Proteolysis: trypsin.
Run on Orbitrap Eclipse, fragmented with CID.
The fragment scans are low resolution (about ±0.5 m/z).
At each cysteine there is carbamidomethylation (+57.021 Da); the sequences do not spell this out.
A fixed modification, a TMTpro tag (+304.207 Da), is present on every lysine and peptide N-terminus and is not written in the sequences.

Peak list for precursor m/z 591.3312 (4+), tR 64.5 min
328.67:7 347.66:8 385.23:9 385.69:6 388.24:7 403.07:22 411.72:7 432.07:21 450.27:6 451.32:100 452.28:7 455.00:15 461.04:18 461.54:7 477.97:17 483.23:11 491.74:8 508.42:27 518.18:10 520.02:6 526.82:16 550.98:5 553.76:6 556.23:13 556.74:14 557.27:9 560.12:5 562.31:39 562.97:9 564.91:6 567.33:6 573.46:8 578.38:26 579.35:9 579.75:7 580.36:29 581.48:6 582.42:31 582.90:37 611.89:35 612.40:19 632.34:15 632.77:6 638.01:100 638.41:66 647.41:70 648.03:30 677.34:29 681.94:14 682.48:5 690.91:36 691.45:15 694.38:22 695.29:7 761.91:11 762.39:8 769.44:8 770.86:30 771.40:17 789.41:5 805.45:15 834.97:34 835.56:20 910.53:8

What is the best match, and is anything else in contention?
ITHLPTGVVASCQNEK (confident)

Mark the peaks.
328.67 b3++, 347.66 y3++, 385.23 b4++, 411.72 y4++, 451.32 y1, 452.28 y1 13C, 562.31 b8++, 580.36 y2, 581.48 y2 13C, 611.89 b9++, 638.41 b3-H2O or b10-H2O++, 647.41 b10++, 677.34 y3-NH3, 681.94 b11-H2O++, 690.91 b11++, 694.38 y3, 695.29 y3 13C, 769.44 b4, 770.86 b12++, 805.45 y4-NH3, 834.97 b13++

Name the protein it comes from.
Peptide chain release factor 1 (prfA, A0A291QG51), residues 248 to 263.

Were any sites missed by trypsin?
The peptide contains none.